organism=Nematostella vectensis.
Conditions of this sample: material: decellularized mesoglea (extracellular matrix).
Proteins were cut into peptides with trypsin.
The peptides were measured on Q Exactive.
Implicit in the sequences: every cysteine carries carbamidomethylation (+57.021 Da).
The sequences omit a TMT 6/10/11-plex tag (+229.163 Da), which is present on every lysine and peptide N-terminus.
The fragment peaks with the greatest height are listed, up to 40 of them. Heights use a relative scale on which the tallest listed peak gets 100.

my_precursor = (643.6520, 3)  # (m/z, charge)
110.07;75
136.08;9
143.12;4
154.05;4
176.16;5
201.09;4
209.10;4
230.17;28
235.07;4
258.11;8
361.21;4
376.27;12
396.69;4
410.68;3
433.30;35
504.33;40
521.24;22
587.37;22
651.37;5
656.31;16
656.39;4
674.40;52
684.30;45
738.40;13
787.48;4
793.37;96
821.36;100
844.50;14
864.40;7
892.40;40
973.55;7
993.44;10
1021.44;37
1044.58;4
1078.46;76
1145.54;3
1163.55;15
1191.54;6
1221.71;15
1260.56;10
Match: MCYHAEGISM[Oxidation]AGK
Assignment confidence: 99%
Modified residues: oxidation on M10
Chemical formula: C76[13C]8H135N19[15N]2O24S3
Monoisotopic mass: 1927.9360 Da
Precursor error: -1.0 ppm
Share of listed intensity explained: 95%
Bonds covered: 12 of 12
Source protein: Cysteine and glycine-rich protein (muscle Lim 1.2, I2G9D7)
Position in protein: 15-27
Species: Nematostella vectensis
Neutral mass: 1927.934 Da
Residues whose order the peaks leave open: none
Peak assignments:
immonium H 110.07
immonium Y 136.08
internal-AE 201.09
internal-HA 209.10
cleaved tag 230.17
internal-SM[Oxidation] 235.07
internal-AEG 258.11
b1 361.21
y1 376.27
y2 433.30
y3 504.33
b2 521.24
y4-CH4SO 587.37
y4 651.37
a3 656.31
y5-CH4SO 674.40
b3 684.30
y5 738.40
y6-CH4SO 787.48
a4 793.37
b4 821.36
y7-CH4SO 844.50
a5 864.40
b5 892.40
y8-CH4SO 973.55
a6 993.44
b6 1021.44
y9-CH4SO 1044.58
b7 1078.46
a8 1163.55
b8 1191.54
b9-H2O 1260.56